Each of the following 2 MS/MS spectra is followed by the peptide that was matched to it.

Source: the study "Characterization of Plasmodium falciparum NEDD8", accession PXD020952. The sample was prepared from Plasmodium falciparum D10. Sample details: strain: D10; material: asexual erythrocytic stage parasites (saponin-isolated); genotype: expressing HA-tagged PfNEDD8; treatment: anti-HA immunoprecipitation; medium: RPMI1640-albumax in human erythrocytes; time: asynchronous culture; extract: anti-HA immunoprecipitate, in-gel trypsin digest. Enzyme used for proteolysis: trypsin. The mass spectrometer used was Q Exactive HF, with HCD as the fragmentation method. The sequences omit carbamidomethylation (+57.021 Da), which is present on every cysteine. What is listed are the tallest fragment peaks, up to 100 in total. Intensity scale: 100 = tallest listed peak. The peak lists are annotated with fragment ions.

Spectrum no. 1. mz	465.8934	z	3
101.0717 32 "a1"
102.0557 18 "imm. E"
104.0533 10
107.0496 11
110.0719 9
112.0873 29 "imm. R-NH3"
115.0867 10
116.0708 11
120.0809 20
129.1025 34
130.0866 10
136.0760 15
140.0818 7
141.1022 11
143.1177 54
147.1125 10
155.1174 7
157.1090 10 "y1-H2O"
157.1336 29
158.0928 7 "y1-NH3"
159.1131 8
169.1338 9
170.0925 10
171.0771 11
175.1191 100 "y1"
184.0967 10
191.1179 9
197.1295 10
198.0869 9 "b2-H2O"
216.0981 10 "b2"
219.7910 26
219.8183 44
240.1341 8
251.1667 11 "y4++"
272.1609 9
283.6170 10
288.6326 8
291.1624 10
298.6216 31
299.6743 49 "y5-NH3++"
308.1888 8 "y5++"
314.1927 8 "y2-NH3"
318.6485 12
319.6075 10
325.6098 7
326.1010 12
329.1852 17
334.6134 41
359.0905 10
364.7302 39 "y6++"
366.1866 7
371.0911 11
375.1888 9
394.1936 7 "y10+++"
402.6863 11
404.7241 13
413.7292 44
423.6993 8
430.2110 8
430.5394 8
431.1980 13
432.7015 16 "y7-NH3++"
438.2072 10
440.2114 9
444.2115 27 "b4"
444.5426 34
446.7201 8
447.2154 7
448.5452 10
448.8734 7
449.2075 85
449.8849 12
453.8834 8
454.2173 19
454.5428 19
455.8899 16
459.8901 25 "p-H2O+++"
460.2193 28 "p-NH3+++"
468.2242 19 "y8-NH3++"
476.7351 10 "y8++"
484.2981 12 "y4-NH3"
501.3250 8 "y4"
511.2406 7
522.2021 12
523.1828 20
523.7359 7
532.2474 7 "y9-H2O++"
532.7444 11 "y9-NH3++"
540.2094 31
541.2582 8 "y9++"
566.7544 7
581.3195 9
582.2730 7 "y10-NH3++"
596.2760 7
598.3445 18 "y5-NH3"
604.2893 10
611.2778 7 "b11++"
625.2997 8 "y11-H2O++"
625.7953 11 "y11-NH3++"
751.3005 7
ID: QSVEADINGLRR plus a calcium ion in place of two protons (+37.947 Da), site not determined, 90%
Protein's organism: Homo sapiens

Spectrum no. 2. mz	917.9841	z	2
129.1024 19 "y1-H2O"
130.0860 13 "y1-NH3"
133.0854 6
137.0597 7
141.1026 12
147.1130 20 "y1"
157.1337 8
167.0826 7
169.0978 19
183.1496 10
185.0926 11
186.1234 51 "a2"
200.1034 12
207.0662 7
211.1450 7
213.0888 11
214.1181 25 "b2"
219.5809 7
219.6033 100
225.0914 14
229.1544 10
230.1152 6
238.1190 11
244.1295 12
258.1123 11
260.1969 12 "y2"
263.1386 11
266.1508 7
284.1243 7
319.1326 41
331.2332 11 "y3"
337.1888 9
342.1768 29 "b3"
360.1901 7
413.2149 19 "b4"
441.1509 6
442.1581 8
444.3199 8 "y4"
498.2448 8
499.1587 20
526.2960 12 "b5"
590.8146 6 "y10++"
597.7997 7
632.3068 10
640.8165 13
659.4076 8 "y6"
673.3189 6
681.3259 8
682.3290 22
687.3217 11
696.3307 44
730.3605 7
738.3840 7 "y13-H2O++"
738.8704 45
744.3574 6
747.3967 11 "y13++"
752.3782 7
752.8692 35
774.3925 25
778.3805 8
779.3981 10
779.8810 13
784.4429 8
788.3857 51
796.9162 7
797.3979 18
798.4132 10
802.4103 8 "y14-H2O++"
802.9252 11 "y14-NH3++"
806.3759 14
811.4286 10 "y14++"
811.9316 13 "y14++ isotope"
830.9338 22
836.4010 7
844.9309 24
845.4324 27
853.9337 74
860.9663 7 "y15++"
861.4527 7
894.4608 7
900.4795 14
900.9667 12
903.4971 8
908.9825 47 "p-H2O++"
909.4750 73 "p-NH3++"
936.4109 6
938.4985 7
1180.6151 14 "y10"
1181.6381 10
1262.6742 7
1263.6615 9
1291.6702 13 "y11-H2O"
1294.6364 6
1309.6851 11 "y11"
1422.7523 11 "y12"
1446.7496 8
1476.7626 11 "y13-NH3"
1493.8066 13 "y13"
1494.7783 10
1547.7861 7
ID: NVQALEIELQSQLALK, carrying a calcium ion in place of two protons (+37.947 Da) at an undetermined site, 90%
Protein's organism: Homo sapiens